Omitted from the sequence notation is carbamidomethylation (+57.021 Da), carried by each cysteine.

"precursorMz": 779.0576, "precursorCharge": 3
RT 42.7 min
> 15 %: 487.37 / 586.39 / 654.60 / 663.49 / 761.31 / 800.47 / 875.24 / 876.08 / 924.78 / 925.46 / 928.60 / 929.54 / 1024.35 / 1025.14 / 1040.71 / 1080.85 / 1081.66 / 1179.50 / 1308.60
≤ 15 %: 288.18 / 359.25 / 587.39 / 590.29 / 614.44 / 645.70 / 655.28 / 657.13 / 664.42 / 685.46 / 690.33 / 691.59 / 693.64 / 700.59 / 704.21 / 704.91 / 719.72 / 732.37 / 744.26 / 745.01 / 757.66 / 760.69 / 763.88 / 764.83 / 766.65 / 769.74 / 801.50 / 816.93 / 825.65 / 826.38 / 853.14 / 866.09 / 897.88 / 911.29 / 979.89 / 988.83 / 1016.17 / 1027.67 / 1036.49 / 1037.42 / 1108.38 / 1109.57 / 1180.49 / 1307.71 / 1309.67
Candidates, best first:
  AAIN(+0.98)GDFVM(+15.99)TAAEVQDVVQALR: 90%
PTMs: deamidation on N4 and oxidation on M9
Chemical formula: C100H163N27O35S
Precursor mass error: -0.7 ppm
Cleavages seen: 15 of 21
Observed mass: 2334.151 Da
Residues whose order the peaks leave open: A1-I3, N4-F7, V8-M9
Peaks accounted for:
288.18 → y2+
359.25 → y3+
487.37 → y4+
586.39 → y5+
685.46 → y6+
800.47 → y7+
928.60 → y8+
1027.67 → y9+
614.44 → y11++
700.59 → y13++
1040.71 → y19++
690.33 → b7+
1037.42 → b10+
1108.38 → b11+
1179.50 → b12+
590.29 → b12++
1308.60 → b13+
655.28 → b13++
704.21 → b14++
1024.35 → b20++
1080.85 → b21++
691.59 → y13-H2O++
816.93 → b16-H2O++
979.89 → b19-H2O++
587.39 → y5+ iso1
801.50 → y7+ iso1
929.54 → y8+ iso1
1180.49 → b12+ iso1
1309.67 → b13+ iso1

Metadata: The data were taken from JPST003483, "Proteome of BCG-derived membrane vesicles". Material from Mycobacterium tuberculosis variant bovis BCG was analysed. The proteomes of membrane vesicles (extracellular vesicles) from Mycobacterium bovis BCG were compared between two culture conditions: static culture in Sauton's medium, used for vaccine production, and planktonic culture in Mueller-Hinton II broth. Two samples came from each condition. Conditions of this sample: strain: BCG; material: membrane vesicles; extract: SDS-PAGE in-gel tryptic digest. Proteins were digested with trypsin. The instrument in this experiment was LTQ Orbitrap Velos Pro. MS2 resolution: low (0.5 m/z tolerance).